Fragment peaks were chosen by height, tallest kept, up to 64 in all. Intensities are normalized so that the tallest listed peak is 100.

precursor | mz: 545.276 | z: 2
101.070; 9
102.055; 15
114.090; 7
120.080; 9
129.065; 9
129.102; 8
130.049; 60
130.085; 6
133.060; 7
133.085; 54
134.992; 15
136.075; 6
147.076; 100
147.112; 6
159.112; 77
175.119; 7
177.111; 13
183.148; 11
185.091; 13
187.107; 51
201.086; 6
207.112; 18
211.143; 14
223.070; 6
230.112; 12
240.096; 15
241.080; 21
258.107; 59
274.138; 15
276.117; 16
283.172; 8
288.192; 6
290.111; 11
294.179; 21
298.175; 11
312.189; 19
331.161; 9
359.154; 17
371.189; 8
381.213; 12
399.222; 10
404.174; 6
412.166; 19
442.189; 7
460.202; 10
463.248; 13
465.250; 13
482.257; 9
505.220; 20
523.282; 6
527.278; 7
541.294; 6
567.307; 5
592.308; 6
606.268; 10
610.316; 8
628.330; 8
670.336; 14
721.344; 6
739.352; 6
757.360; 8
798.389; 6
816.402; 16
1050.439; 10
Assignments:
147.076  y1 +Q
276.117  y2 +E
404.174  y4 +GA
505.220  y5 +T
606.268  y6 +T
816.402  y8 +PL
187.107  b2 +SV
274.138  b3 +S
371.189  b4 +P
129.065  y1-H2O
130.049  y1-NH3
258.107  y2-H2O
798.389  y8-H2O
567.307  b6-H2O
159.112  a2
183.148  internal PL-CO
185.091  internal SP
201.086  internal AE
211.143  internal PL
230.112  internal TGA
294.179  internal PLT-H2O
298.175  internal SPL
312.189  internal PLT
331.161  internal TTGA
359.154  internal TGAE
399.222  internal SPLT
541.294  internal PLTTGA
101.070  imm. Q
102.055  imm. E
Best match: SVSPLTTGAEQ
Estimated confidence: 0.99
Lower-ranked matches: none
Calculated monoisotopic mass: 1088.5350 Da | Intensity explained: 62% | Backbone bonds with an ion: 8 of 10 | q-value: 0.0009 | Protein match: Uroporphyrin-III C-methyltransferase, putative (VC_0118, Q9KVM3) | Species: Vibrio cholerae | Measured neutral mass: 1088.537 Da

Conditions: Sample: Vibrio cholerae O1 biovar El Tor str. N16961. Sample details: material: cell lysate immunoprecipitate; genotype: wild type with empty vector control; treatment: anti-FLAG pull-down; medium: LB; time: mid-log phase. Protein cleavage by trypsin. The mass spectrometer used was Q Exactive Plus, with HCD as the fragmentation method.